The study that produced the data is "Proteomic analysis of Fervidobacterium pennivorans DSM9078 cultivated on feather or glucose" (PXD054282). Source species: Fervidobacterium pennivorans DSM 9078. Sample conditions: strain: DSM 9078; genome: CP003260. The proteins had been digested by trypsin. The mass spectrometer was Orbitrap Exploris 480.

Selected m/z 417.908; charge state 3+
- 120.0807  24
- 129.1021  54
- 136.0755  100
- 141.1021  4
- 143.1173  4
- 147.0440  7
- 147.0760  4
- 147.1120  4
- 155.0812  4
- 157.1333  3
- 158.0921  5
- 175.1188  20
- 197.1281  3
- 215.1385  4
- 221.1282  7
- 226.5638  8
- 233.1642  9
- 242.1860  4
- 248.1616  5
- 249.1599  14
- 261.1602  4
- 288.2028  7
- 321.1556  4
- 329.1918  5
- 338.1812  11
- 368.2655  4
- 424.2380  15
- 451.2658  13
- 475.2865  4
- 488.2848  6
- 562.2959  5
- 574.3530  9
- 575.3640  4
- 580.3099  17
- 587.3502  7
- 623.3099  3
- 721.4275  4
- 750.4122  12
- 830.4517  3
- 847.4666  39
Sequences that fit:
- YLKPGIELYR	almost certain
PTMs: none; Calculated monoisotopic mass: 1250.7023 Da; Share of listed intensity explained: 58%; Bond coverage: 7 of 9; Observed mass: 1250.702 Da; Order not shown by the fragments: Y1-L2, G5-I6
What each peak is:
  175.1188 y(1)
  338.1812 y(2)
  451.2658 y(3)
  580.3099 y(4)
  750.4122 y(6)
  847.4666 y(7)
  424.2380 y(7)^2+
  488.2848 y(8)^2+
  158.0921 y(1)-NH3
  321.1556 y(2)-NH3
  562.2959 y(4)-H2O
  249.1599 a(2)
  155.0812 internal PG
  242.1860 internal LK
  136.0755 Y immonium